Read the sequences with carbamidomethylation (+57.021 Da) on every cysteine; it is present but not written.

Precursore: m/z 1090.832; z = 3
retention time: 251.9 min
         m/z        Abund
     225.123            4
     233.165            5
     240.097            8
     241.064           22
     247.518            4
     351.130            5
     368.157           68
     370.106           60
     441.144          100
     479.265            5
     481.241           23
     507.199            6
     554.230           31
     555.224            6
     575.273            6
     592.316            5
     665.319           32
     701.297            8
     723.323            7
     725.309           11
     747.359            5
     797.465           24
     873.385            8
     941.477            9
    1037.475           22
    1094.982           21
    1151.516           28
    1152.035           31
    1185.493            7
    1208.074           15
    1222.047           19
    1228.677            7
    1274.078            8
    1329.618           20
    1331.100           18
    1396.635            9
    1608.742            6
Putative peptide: (pyro)-QQQLEDMIIDSLQWDDHREETEELMR (probable, 90%)
Mods: cyclisation to pyroglutamate on the N-terminus; Monoisotopic mass: 3269.4605 Da; Protein: Utrophin (UTRN, P46939); Measured neutral mass: 3269.474 Da
Ions assigned: 368.157 (b3), 665.319 (y10²⁺), 1151.516 (y18²⁺), 481.241 (b4), 1037.475 (y16²⁺), 1094.982 (y17²⁺), 1329.618 (y10), 1331.100 (y21²⁺), 1208.074 (y19²⁺), 725.309 (b6), 873.385 (y13²⁺), 240.097 (b2), 351.130 (b3-NH3)

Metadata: The sample originates from Homo sapiens. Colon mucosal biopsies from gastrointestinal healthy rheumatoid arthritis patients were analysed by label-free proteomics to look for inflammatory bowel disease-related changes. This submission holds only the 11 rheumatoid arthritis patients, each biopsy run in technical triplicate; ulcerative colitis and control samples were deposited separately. Sample conditions: material: colon mucosa biopsy; clinical group: rheumatoid arthritis, gastrointestinal healthy; method: label-free LC-MS/MS, Q Exactive Plus, positive DDA. Digest: trypsin. Fragmentation mode: HCD.